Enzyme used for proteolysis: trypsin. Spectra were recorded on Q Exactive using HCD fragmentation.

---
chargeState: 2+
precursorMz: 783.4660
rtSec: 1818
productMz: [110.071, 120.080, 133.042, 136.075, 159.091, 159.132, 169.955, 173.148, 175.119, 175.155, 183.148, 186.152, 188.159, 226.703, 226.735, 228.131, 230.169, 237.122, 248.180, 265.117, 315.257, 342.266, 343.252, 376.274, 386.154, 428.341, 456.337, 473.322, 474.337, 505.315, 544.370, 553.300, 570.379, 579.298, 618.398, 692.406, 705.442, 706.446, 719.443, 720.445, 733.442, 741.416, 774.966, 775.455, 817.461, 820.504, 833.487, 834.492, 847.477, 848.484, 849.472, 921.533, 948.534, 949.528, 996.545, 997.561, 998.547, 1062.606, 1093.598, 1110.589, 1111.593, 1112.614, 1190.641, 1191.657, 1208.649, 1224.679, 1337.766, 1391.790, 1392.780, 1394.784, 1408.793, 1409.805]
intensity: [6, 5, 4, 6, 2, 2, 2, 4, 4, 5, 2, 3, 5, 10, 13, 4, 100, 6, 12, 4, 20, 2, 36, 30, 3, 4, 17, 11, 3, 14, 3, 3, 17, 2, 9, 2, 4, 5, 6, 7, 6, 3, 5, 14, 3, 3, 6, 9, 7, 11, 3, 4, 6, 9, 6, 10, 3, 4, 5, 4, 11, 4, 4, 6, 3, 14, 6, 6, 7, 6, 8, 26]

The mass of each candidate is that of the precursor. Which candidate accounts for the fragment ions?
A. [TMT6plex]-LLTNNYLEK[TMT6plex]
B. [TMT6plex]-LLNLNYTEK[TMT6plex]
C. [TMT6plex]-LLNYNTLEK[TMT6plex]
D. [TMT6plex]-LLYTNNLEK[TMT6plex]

Answer: C ([TMT6plex]-LLNYNTLEK[TMT6plex]). Matched fragment ions of the b and y series: 8 for A, 8 for B, 14 for C and 10 for D.

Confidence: 0.99
Assigned peaks:
* 230.169 = cleaved tag
* 343.252 = b1
* 376.274 = y1
* 315.257 = a1
* 570.379 = b3
* 456.337 = b2
* 505.315 = y2
* 618.398 = y3
* 847.477 = b5
* 136.075 = imm(Y)
* 996.545 = y6
* 833.487 = y5
* 948.534 = b6
* 719.443 = y4
* 733.442 = b4
* 774.966 = prec-17^2
* 428.341 = a2
* 705.442 = a4
* 1190.641 = b8
* 1110.589 = y7